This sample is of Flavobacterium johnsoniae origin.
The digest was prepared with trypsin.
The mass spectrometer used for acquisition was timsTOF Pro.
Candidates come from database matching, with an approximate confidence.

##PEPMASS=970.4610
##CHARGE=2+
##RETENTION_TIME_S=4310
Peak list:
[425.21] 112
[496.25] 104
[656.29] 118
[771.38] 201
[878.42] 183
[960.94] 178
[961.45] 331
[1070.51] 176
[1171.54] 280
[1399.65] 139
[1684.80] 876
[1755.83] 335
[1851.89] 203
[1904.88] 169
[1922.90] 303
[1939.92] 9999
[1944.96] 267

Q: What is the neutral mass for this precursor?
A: From (m/z − 1.00728) × 2 we get 1938.907 Da.

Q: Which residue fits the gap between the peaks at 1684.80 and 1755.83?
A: The observed gap, 71.03, agrees with the residue mass of alanine (A), 71.04.

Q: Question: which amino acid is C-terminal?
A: R (arginine).

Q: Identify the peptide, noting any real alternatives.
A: SPAPSTDLTNANQFAYSR, secure

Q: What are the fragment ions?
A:
425.21,y3
496.25,y4
656.29,b7
771.38,y6
878.42,y16 2+
961.45,precursor-H2O 2+
1070.51,y9
1171.54,y10
1399.65,y12
1684.80,y15
1755.83,y16
1939.92,precursor

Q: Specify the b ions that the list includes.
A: b7.

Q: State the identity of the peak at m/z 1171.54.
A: The signal at m/z 1171.54 is annotated y10: the last 10 residues (TNANQFAYSR), charge 1+.